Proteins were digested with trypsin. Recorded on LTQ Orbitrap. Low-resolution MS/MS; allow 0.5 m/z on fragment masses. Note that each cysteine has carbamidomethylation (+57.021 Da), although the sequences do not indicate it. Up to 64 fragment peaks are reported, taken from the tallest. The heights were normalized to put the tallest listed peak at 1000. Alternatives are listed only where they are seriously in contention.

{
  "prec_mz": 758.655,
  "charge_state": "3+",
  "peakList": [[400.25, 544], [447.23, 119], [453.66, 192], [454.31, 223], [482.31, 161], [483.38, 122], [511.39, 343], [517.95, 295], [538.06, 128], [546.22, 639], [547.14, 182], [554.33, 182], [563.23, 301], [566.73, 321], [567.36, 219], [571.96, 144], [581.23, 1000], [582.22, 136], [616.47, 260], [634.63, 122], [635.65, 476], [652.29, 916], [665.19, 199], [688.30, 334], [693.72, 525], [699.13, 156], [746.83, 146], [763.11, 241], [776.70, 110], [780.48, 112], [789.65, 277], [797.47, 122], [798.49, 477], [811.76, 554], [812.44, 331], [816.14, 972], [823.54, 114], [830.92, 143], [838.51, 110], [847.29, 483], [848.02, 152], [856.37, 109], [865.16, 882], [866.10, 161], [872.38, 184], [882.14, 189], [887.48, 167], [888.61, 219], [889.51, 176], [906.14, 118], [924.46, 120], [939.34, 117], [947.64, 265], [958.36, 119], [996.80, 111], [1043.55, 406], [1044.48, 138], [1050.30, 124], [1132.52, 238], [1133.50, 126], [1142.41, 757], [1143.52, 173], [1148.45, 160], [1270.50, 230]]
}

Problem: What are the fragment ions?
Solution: {"400.25": "y3", "447.23": "b4", "517.95": "y11-H3PO4(2+)", "546.22": "b5", "547.14": "b5 isotope", "554.33": "y5-H3PO4", "566.73": "y11(2+)", "571.96": "b11(2+)", "581.23": "y4", "582.22": "y4 isotope", "616.47": "y12(2+)", "635.65": "b13(2+)", "652.29": "y5", "699.13": "b15-H3PO4(2+)", "763.11": "b17-H3PO4(2+)", "776.70": "b16(2+)", "780.48": "y7", "798.49": "b18-H3PO4(2+)", "811.76": "b17(2+)", "816.14": "y16(2+) or y17-H3PO4(2+)", "838.51": "b18-H2O(2+)", "847.29": "b18(2+)", "865.16": "y17(2+)", "1043.55": "b10", "1044.48": "b10 isotope", "1050.30": "b21(2+)", "1132.52": "y11", "1133.50": "y11 isotope", "1142.41": "b11", "1143.52": "b11 isotope", "1270.50": "b13"}

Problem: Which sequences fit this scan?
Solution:
#1 LADM[Oxidation]VPEGDVVGAGS[Phospho]GAAT[Phospho]PQR (prob. 99%)

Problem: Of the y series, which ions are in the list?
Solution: y3, y4, y5, y7, y11, y12 and y17.